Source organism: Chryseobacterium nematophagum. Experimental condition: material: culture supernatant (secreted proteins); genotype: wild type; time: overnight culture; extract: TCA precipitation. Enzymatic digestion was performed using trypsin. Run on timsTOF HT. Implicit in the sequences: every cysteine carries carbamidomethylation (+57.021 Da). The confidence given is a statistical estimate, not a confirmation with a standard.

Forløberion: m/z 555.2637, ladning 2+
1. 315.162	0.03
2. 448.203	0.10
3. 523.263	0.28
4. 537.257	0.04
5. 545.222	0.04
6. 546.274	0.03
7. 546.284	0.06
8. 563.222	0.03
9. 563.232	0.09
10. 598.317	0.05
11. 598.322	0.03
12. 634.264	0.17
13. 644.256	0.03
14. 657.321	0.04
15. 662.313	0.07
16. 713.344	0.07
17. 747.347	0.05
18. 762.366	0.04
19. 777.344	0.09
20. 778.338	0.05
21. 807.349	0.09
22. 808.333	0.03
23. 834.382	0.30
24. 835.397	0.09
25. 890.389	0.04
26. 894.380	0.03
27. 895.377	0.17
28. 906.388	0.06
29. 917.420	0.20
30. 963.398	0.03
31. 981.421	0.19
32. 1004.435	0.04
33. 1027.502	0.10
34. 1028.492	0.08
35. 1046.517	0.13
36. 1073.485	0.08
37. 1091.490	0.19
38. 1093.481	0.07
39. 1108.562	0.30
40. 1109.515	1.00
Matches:
* KM[Oxidation]SLADDEGK [99%]
Modifications: oxidation on M2; Molecular formula: C44H76N12O19S; Calculated monoisotopic mass: 1108.5070 Da; Error: +5.2 ppm; Matched intensity: 61%; From protein: T9SS C-terminal target domain-containing protein (D1632_04965, A0A3M7LFJ5); Position in protein: 581-590; Protein's organism: Chryseobacterium nematophagum
What each peak is: 315.162 (y3-H2O); 448.203 (y4); 523.263 (parent-CH4SO^2); 545.222 (y5-H2O); 563.232 (y5); 598.317 (b6-CH4SO); 634.264 (y6); 662.313 (b6); 713.344 (b7-CH4SO); 747.347 (y7); 777.344 (b7); 834.382 (y8); 906.388 (b8); 917.420 (y9-CH4SO); 963.398 (b9); 981.421 (y9); 1109.515 (parent)